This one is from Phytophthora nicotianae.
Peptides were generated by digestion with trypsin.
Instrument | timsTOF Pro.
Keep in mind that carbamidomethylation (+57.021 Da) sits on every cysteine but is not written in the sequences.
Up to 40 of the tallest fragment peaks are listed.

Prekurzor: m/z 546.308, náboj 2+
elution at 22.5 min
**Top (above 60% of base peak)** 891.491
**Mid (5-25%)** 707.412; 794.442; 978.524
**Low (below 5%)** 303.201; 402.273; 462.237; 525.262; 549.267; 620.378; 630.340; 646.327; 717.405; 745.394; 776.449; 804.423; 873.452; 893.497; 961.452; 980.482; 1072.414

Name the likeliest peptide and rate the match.
ISPSSAFVGVK 0.99

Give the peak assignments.
y3	303.20
y4	402.27
y6	620.38
y7	707.41
y8	794.44
y9	891.49
y10	978.52
b6-H2O	525.26

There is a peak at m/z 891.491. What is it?
The peak at m/z 891.491 belongs to y9, i.e. the last 9 residues (PSSAFVGVK), charge 1+.

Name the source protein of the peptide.
Titin (AM587_10015213, A0A0W8D4M7), residues 6646 to 6656 (not unique: other genes encoding it, 4).